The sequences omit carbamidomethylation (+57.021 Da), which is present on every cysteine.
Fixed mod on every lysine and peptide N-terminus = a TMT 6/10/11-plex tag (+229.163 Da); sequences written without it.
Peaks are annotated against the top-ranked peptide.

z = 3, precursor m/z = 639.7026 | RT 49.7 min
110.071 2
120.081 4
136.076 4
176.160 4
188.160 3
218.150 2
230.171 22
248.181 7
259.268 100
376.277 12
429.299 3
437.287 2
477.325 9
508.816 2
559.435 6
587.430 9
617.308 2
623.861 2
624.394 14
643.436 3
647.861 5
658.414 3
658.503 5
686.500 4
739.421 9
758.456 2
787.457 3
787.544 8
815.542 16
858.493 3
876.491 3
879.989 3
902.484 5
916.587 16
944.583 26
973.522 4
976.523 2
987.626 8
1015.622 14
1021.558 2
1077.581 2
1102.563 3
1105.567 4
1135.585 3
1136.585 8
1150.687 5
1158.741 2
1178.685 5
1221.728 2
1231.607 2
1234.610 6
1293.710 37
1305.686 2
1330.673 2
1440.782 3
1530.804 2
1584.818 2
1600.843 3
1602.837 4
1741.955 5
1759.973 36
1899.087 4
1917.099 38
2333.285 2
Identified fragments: 376.277 = y1 +K; 477.325 = y2 +T; 624.394 = y3 +F; 739.421 = y4 +N[Deamidated]; 902.484 = y5 +Y; 973.522 = y6 +A; 1102.563 = y7 +E; 1231.607 = y8 +E; 1330.673 = y9 +V; 587.430 = b1 +K; 686.500 = b2 +V; 815.542 = b3 +E; 944.583 = b4 +E; 1015.622 = b5 +A; 1178.685 = b6 +Y; 1293.710 = b7 +N[Deamidated]; 1440.782 = b8 +F; 559.435 = a1; 658.503 = a2; 787.544 = a3; 916.587 = a4; 987.626 = a5; 1150.687 = a6; 1917.099 = p; 120.081 = Imm-F; 136.076 = Imm-Y; 230.171 = intact tag
Sequence: KVEEAYN[Deamidated]FTK
Est. probability: 99%
Also possible: n/a
Mods: deamidation on N7 | Calculated mass: 1916.0864 Da | Error: -0.2 ppm | Share of listed intensity explained: 54% | Cleavages seen: 9 of 9 | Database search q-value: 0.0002 | Protein match: Small ribosomal subunit protein uS2 (rpsB, P21464) | Location: 49-58 | Organism: Bacillus subtilis | Observed mass: 1916.086 Da | Residues whose order the peaks leave open: none

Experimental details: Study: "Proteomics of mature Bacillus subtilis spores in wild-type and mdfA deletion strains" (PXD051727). Sample from Bacillus subtilis PY79. The sample: strain: PY79; material: mature spores; extract: high pH reversed-phase peptide fraction; fraction: 4. The sample was digested using trypsin. Acquisition instrument: Orbitrap Fusion.